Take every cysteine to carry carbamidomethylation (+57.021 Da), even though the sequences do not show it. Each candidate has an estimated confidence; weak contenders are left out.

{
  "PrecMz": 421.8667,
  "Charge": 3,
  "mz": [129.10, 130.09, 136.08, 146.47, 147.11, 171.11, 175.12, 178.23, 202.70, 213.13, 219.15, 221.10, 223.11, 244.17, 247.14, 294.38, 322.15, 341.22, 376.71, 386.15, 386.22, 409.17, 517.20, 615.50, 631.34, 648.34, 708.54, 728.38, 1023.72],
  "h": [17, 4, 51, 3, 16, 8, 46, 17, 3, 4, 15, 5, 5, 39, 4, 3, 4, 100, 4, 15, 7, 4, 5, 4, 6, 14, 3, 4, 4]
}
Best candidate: M(+15.99)THMVGSYPPK
Certainty: 75%
Next best: MTHM(+15.99)VGSYPPK (20%)
These differ only in where the modification sits.
Measured neutral mass: 1262.578 Da
Assignments under the best match: y1-H2O (129.10); y1-NH3 (130.09); immonium Y (136.08); y1 (147.11); y3++ (171.11); y2 (244.17); b3-CH4SO (322.15); y3 (341.22); b3 (386.15); y6 (648.34)

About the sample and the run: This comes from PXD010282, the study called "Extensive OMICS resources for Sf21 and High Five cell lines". The study covers Spodoptera frugiperda and Trichoplusia ni. Experimental condition: strain: High Five; material: cells; extract: tryptic peptides, high pH reversed-phase prefractionated; method: MaxQuant Andromeda peak list, HCD FTMS. Digestion of the proteins employed trypsin. Note that fragments of known charge are reported as if singly charged.